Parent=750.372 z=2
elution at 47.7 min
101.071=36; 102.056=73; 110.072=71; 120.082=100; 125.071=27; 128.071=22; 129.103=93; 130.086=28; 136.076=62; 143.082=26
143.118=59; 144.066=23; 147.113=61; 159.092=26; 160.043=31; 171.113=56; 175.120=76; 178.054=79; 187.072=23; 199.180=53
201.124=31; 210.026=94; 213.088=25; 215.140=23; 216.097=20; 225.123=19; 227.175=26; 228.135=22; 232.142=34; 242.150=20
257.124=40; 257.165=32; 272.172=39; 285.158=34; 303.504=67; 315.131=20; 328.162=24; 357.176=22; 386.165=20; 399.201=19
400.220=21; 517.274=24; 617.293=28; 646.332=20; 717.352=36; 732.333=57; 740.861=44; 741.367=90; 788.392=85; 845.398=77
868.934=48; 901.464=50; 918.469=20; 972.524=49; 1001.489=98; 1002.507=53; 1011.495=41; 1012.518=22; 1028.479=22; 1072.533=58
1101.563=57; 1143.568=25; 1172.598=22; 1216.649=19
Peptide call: GIADAAGVLDEESPR - 99%
Modifications: none
Chemical formula: C62H102N18O25
Calculated monoisotopic mass: 1498.7264 Da
Matched intensity: 28%
Bond coverage: 9 of 14
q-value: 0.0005
From protein: SDR family oxidoreductase (KB449_04825, A0ABT6TBQ3)
Position in protein: 198-212
Observed mass: 1498.729 Da
Matched peaks:
101.071=36 = ?; 102.056=73 = imm E; 110.072=71 = ?; 120.082=100 = ?; 125.071=27 = ?; 128.071=22 = ?; 129.103=93 = ?; 130.086=28 = ?; 136.076=62 = ?; 143.082=26 = ?
143.118=59 = a2; 144.066=23 = ?; 147.113=61 = ?; 159.092=26 = ?; 160.043=31 = ?; 171.113=56 = b2; 175.120=76 = y1; 178.054=79 = ?; 187.072=23 = ?; 199.180=53 = ?
201.124=31 = ?; 210.026=94 = ?; 213.088=25 = ?; 215.140=23 = ?; 216.097=20 = ?; 225.123=19 = ?; 227.175=26 = ?; 228.135=22 = int(AGV); 232.142=34 = ?; 242.150=20 = b3
257.124=40 = ?; 257.165=32 = ?; 272.172=39 = y2; 285.158=34 = ?; 303.504=67 = ?; 315.131=20 = int(DAAG); 328.162=24 = ?; 357.176=22 = b4; 386.165=20 = ?; 399.201=19 = ?
400.220=21 = ?; 517.274=24 = ?; 617.293=28 = y5; 646.332=20 = ?; 717.352=36 = ?; 732.333=57 = ?; 740.861=44 = ?; 741.367=90 = p-H2O^2; 788.392=85 = ?; 845.398=77 = y7
868.934=48 = ?; 901.464=50 = ?; 918.469=20 = ?; 972.524=49 = ?; 1001.489=98 = y9; 1002.507=53 = ?; 1011.495=41 = ?; 1012.518=22 = ?; 1028.479=22 = ?; 1072.533=58 = y10
1101.563=57 = ?; 1143.568=25 = y11; 1172.598=22 = ?; 1216.649=19 = ?

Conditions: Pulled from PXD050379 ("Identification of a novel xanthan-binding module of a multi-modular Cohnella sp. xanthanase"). The sample originates from Cohnella sp. Sample conditions: strain: 56 VKM B-36720; genome: JAZDQE000000000; material: culture supernatant (secretome); extract: in-gel tryptic digest. The peptides come from proteins digested with trypsin. Precursors were fragmented using HCD; instrument: Q Exactive HF.